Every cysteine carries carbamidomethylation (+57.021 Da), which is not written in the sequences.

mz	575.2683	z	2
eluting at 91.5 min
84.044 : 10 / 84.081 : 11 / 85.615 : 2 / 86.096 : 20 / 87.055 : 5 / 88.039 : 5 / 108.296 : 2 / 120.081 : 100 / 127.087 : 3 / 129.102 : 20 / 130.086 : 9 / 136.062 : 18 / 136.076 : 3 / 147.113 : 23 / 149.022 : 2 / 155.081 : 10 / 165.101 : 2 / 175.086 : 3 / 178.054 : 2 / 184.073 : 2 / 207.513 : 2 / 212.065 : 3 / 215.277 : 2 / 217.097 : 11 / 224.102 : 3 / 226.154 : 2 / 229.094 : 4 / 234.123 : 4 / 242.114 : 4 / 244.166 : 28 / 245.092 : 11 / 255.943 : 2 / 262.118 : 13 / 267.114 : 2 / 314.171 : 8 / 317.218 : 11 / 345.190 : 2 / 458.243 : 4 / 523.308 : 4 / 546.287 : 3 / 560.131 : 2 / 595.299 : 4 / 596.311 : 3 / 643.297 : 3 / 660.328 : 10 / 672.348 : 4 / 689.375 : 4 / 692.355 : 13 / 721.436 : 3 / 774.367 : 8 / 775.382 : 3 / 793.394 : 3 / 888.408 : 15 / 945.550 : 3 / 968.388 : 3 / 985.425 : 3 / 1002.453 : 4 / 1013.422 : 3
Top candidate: FNNNNNDGLK [99%]
Modifications: none
Calculated mass: 1148.5210 Da
Precursor error: +0.9 ppm
Matched intensity: 60%
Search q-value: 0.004
Organism: Helicobacter pylori
Specificity: one end was not made by the enzyme
Peak assignments: 84.081 imm(K-17) | 86.096 imm(L/I) | 87.055 imm(N) | 88.039 imm(D) | 120.081 imm(F) | 129.102 y1-18 | 130.086 y1-17 | 147.113 y1 | 229.094 internal-NN | 234.123 a2 | 245.092 b2-17 | 262.118 b2 | 317.218 y3 | 546.287 y5 | 643.297 y6-17 | 660.328 y6 | 774.367 y7 | 888.408 y8 | 985.425 b9-18 | 1002.453 y9

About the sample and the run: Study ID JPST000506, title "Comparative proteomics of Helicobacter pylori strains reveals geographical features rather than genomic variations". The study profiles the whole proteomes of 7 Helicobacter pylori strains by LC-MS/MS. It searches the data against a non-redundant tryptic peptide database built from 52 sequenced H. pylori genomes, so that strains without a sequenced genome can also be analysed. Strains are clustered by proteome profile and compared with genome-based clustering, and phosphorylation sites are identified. The sample: organism: Helicobacter pylori. Protein digestion was performed with trypsin.